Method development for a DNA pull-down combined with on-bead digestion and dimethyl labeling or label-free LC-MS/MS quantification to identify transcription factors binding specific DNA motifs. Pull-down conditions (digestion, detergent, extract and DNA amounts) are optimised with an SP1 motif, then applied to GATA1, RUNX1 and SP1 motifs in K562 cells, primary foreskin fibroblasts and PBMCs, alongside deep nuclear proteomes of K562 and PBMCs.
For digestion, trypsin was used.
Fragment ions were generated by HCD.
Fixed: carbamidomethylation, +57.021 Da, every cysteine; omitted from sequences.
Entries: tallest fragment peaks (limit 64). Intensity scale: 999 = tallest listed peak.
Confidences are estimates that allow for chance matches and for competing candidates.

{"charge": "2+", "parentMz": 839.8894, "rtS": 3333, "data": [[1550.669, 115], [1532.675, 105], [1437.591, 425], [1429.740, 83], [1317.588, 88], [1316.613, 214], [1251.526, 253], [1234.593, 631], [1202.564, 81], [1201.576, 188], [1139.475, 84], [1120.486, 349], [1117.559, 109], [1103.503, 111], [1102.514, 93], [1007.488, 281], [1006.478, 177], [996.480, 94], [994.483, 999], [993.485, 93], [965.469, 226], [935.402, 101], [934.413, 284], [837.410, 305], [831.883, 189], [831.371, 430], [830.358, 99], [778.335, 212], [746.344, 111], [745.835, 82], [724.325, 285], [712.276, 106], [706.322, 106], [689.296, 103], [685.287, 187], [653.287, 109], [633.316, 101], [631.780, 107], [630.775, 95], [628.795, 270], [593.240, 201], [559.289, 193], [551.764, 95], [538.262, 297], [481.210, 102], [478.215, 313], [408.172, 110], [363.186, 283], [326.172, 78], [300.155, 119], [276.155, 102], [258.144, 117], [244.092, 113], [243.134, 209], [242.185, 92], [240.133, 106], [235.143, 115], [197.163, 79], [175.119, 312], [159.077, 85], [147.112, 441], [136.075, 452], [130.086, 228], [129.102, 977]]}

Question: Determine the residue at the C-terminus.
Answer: Lysine, symbol K.

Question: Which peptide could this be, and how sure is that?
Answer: KLGEMWNNLN[Deamidated]DSEK [0.99]

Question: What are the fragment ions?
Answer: 147.112 [y1], 276.155 [y2], 363.186 [y3], 478.215 [y4], 593.240 [y5], 706.322 [y6], 934.413 [y8], 1120.486 [y9], 1251.526 [y10], 1437.591 [y12], 1550.669 [y13], 242.185 [b2], 559.289 [b5], 1532.675 [b13], 129.102 [y1-H2O], 130.086 [y1-NH3], 258.144 [y2-H2O], 689.296 [y6-NH3], 831.371 [precursor-NH3²⁺], 300.155 [int LGE]

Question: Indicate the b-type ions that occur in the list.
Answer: b2, b5 and b13.

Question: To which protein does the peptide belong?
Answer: High mobility group protein B3 (HMGB3, O15347), residues 126 to 139.

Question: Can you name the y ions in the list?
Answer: y1, y2, y3, y4, y5, y6, y8, y9, y10, y12 and y13.